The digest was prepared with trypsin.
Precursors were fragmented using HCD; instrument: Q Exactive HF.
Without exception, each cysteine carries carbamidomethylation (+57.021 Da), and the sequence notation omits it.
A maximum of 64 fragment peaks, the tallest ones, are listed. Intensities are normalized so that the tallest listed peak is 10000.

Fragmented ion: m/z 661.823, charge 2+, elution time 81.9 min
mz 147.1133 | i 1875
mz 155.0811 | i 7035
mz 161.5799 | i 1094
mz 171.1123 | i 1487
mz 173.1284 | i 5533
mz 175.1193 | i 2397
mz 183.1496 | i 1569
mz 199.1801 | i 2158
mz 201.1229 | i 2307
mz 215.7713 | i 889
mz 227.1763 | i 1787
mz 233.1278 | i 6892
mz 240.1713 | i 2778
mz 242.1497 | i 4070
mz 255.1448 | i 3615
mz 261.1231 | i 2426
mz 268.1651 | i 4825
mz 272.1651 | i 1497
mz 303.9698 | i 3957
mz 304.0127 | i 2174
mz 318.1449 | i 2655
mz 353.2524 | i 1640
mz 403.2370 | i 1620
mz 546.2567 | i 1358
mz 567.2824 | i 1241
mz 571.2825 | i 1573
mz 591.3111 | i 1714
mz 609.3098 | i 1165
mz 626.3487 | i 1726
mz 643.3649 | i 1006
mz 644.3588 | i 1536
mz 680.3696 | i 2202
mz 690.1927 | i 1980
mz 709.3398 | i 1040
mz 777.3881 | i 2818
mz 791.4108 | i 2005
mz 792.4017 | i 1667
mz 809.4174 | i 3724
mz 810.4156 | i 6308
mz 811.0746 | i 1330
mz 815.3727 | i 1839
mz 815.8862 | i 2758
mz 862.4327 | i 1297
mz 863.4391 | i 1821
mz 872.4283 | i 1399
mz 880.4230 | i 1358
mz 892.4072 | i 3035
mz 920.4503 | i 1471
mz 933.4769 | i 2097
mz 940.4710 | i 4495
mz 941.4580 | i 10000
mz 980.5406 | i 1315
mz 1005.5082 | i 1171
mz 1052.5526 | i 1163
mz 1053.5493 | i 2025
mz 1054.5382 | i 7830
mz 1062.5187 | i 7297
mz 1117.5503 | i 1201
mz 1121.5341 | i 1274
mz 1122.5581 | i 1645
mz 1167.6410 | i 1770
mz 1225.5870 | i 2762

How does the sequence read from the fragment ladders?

Since the precursor at m/z 661.823 has charge 2+, its neutral mass is 1321.631 Da.

y ladder as read from the C-terminus, with water plus a proton (19.018) as the base:
y1 175.1193: +156.1015 = R
y 591.3111: +416.1918 = a gap (residues unknown)
y 777.3881: +186.0770 = W
y 892.4072: +115.0191 = D
y 1005.5082: +113.1010 = L/I
y 1062.5187: +57.0105 = G
y 1225.5870: +163.0683 = Y
What is left from the last y ion to MH+: 97.05 = P

b series read N-terminus first; origin at a proton (1.007):
b2 261.1231: +260.1158 = a gap, perhaps L/I + M(+15.99), or P + Y
b3 318.1449: +57.0218 = G
b5 546.2567: +228.1118 = a gap, perhaps D + L/I, or E + V, or M + P

These singly charged ions give only part of the sequence: PYGLDW{416.1918}R. L stands for leucine or isoleucine, which have the same mass.

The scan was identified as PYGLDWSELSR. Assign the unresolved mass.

SELS weighs 416.191, for the gap of 416.1918.
The whole peptide comes to 1321.630 Da, against 1321.631 measured.

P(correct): 99%
Peak labels:
175.1193  y1
591.3111  y5
777.3881  y6
892.4072  y7
1005.5082  y8
1062.5187  y9
1225.5870  y10
261.1231  b2
318.1449  b3
546.2567  b5
233.1278  a2